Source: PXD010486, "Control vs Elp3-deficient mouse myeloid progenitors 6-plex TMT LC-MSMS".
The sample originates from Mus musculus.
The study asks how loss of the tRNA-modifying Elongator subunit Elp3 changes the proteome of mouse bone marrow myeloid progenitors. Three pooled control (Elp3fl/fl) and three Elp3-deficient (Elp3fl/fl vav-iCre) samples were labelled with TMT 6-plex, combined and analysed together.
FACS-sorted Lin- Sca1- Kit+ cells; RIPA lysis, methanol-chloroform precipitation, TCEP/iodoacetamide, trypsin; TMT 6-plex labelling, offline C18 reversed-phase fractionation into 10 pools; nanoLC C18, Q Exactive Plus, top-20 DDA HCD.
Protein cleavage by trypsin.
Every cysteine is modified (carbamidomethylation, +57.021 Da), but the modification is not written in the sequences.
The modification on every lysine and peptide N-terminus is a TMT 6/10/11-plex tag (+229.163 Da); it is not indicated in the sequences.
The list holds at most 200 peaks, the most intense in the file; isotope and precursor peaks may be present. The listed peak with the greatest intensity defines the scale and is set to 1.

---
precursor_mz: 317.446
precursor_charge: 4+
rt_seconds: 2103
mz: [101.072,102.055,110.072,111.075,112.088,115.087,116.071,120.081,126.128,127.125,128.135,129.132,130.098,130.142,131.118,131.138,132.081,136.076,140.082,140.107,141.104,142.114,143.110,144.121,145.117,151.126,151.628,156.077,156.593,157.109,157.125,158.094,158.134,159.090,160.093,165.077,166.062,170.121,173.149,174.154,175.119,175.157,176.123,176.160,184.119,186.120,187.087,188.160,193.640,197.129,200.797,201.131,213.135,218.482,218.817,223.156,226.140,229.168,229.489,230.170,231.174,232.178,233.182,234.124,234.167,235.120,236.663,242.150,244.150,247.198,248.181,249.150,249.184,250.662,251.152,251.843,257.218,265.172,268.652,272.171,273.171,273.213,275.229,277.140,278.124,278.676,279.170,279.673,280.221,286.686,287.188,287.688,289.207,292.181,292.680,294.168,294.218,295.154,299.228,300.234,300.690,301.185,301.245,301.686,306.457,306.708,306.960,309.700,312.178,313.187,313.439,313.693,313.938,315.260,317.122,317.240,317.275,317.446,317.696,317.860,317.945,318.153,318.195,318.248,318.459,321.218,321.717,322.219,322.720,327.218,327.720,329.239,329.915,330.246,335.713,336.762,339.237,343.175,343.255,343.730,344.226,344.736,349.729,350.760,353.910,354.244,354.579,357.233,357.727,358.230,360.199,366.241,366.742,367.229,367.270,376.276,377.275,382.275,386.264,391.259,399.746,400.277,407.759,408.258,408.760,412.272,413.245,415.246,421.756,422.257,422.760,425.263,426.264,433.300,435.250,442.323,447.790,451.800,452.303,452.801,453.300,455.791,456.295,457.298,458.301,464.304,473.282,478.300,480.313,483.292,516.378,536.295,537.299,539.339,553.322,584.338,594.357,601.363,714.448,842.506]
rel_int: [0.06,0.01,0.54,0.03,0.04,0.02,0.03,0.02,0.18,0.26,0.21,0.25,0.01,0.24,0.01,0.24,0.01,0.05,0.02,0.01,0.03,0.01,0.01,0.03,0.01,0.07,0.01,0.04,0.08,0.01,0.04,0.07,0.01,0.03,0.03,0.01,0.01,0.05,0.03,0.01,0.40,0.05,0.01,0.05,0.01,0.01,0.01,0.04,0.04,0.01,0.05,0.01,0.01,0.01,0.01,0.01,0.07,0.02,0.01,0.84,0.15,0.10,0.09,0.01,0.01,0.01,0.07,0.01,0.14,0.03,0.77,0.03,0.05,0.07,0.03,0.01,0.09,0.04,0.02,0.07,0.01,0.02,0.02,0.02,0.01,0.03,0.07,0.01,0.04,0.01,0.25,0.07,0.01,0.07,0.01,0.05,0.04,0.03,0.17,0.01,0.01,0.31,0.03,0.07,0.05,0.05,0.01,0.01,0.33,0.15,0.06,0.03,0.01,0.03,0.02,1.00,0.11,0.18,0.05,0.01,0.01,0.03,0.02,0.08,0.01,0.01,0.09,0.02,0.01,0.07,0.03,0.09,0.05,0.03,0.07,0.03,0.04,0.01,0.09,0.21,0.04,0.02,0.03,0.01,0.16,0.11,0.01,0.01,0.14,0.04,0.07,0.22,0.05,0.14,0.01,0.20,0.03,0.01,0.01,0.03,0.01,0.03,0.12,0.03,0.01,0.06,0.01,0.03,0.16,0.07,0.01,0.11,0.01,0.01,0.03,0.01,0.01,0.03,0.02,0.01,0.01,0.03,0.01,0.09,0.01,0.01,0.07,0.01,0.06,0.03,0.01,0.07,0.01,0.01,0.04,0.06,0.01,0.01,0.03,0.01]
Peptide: RNTLQLHR
Probability: 0.99
Alternatives: n/a
Modified residues: only the fixed ones
Chemical formula: C51[13C]4H96N19[15N]O14
Calculated monoisotopic mass: 1265.7519 Da
Intensity explained: 44%
Cleavages seen: 7 of 7
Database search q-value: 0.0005
Source protein: Large ribosomal subunit protein eL15 (Rpl15, Q9CZM2)
Protein positions: 195-202
Protein's organism: Mus musculus
Precursor neutral mass: 1265.755 Da
Stretches of unproven order: none
Peak labels:
230.170 → cleaved tag
110.072 → immonium H
175.119 → y1
312.178 → y2
301.185 → b3^2
127.125 → tag reporter
129.132 → tag reporter
130.142 → tag reporter
131.138 → tag reporter
128.135 → tag reporter
126.128 → tag reporter
317.446 → parent^4
421.756 → b5^2
313.187 → parent-NH3^4
231.174 → cleaved tag iso1
357.727 → b4^2
425.263 → y3
156.593 → y2^2
250.662 → b2^2
536.295 → y4-NH3
422.257 → b5^2 iso1
301.686 → b3^2 iso1
292.181 → b3-H2O^2
158.094 → y1-NH3
101.072 → immonium Q
313.439 → parent-NH3^4 iso1
584.338 → b3-NH3
317.696 → parent^4 iso1
294.168 → y2-H2O
112.088 → immonium R-NH3
193.640 → b1^2
553.322 → y4
358.230 → b4^2 iso1
313.693 → parent-NH3^4 iso2
111.075 → immonium H iso1
714.448 → b4
483.292 → b2-NH3
295.154 → y2-NH3
268.652 → y4-NH3^2
413.245 → b5-NH3^2
213.135 → y3^2
537.299 → y4-NH3 iso1
292.680 → b3-H2O^2 iso1
601.363 → b3
157.109 → y1-H2O
478.300 → b6^2
426.264 → y3 iso1
422.760 → b5^2 iso2
242.150 → b2-NH3^2
842.506 → b5
176.123 → y1 iso1
317.945 → parent^4 iso2